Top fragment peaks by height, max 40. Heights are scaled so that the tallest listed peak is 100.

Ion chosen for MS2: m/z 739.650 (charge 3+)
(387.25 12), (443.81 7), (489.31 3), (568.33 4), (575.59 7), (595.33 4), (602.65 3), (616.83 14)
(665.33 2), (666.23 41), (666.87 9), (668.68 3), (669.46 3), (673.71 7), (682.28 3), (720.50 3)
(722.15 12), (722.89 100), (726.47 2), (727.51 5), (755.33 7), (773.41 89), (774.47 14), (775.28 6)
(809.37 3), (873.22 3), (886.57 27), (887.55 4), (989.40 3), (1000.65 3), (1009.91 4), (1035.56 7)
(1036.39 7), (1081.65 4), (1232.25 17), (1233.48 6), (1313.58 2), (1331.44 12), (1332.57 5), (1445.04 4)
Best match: [-17.0265]-QT[+79.9663]S[+79.9663]RASVDDEVLPTDEIAK - 0.45; else [-17.0265]-QTS[+79.9663]RAS[+79.9663]VDDEVLPTDEIAK - 0.30; else [-17.0265]-QT[+79.9663]SRAS[+79.9663]VDDEVLPTDEIAK - 0.15
Observed mass: 2215.928 Da
Identified fragments (first sequence):
y7^2 387.25
y8^2 443.81
b10^2 616.83
b11^2 666.23
b12-H3PO4^2 673.71
b13-H3PO4^2 or y13^2 722.15
y7 773.41
y7 iso1 774.47
b7 873.22
y8 886.57
y8 iso1 887.55
b17^2 1000.65
b10 1232.25
b11-H2O 1313.58
b11 1331.44
b11 iso1 1332.57

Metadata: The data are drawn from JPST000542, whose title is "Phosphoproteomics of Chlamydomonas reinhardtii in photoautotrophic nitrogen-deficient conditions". Sample details: organism: Chlamydomonas reinhardtii; material: cells; genotype: wild type; medium: photoautotrophic, nitrogen-deficient, air with 5% CO2. Protease for the digest: trypsin. The peptides were measured on LTQ Orbitrap. MS2 resolution: low (0.5 m/z tolerance).